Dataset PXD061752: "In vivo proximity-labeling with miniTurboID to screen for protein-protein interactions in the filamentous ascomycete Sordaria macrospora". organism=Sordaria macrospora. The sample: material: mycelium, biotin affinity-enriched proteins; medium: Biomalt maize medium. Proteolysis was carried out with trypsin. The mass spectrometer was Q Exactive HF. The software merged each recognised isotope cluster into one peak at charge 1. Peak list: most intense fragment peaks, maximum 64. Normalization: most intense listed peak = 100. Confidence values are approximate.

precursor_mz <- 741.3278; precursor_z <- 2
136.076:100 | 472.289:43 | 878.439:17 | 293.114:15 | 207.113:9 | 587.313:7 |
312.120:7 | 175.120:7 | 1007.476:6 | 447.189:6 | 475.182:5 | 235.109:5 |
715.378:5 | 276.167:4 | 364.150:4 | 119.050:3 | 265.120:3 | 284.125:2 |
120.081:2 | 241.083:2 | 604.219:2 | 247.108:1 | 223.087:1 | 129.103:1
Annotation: y1 (175.12), y2 (276.17), y4 (472.29), y5 (587.31), y6 (715.38), y7 (878.44), y8 (1007.48), b2 (241.08), b3 (312.12), b4 (475.18), a3 (284.13), a4 (447.19), int. AY-CO (207.11), int. AY (235.11), int. YE-CO (265.12), int. YE (293.11), int. EAY (364.15), immonium Y (136.08)
Assignment: (-17.03)-QEAYEYQDPVTR
Probability correct: 99%
Modifications: cyclisation to pyroglutamate on the N-terminus | Elemental formula: C65H92N16O24 | Theoretical neutral mass: 1480.6470 Da | Matched intensity: 96% | Bonds covered: 9 of 11 | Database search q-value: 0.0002 | From protein: Eukaryotic translation initiation factor 3 subunit E (INT6, A0A8S9A3I4) | Position in protein: 302-313 | Observed mass: 1480.641 Da